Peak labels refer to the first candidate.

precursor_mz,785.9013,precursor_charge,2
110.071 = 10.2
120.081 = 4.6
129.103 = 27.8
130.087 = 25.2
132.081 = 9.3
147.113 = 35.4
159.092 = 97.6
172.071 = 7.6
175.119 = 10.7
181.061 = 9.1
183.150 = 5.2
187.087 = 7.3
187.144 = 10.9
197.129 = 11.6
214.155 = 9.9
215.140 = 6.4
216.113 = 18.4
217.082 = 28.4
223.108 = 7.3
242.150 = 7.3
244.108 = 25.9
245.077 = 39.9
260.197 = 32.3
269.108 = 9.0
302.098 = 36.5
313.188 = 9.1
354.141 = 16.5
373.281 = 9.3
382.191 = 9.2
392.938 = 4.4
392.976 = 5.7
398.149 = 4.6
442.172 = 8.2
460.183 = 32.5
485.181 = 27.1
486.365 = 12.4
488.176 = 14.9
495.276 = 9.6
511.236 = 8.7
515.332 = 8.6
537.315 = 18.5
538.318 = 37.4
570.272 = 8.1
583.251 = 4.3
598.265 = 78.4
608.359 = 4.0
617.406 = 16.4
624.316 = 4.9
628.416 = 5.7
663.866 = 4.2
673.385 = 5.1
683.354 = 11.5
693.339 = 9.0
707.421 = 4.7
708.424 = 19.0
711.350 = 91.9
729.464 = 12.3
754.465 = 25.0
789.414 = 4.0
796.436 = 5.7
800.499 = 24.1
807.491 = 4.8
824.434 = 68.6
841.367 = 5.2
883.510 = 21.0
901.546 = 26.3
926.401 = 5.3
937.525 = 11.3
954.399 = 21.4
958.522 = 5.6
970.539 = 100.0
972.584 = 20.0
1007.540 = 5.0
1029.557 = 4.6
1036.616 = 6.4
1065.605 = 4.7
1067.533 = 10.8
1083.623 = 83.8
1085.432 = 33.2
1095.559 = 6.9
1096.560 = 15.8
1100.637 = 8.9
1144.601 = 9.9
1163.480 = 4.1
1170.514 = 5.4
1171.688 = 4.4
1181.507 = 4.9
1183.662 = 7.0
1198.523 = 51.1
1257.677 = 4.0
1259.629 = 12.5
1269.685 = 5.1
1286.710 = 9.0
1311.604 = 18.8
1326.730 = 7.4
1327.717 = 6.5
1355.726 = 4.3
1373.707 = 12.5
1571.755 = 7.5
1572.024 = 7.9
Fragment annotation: 110.071 H immonium, 129.103 y1-H2O, 130.087 y1-NH3, 147.113 y1, 159.092 W immonium, 216.113 GW-CO internal, 217.082 a2, 244.108 GW internal, 245.077 b2, 260.197 y2, 269.108 HM internal, 302.098 b3, 354.141 SEH internal, 373.281 y3, 382.191 HML internal, 398.149 EHM internal, 460.183 a4, 485.181 SEHM internal, 486.365 y4, 488.176 b4, 495.276 HMLI internal, 511.236 EHML internal, 583.251 b5-H2O, 617.406 y5, 663.866 y11++, 754.465 y6, 883.510 y7, 926.401 a8, 954.399 b8, 970.539 y8, 1065.605 y9-H2O, 1083.623 y9, 1085.432 b9, 1198.523 b10, 1311.604 b11, 1326.730 y11
Possible identities:
  DEGWLSEHMLILK (99%)
Mods: none
Molecular formula: C71H111N17O21S
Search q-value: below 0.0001
Precursor neutral mass: 1569.788 Da

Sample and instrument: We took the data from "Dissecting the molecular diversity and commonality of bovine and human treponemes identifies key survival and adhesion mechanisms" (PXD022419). Conditions of this sample: organism: Treponema phagedenis; material: cell pellet. The protease here was trypsin. Note that the instrument was Q Exactive.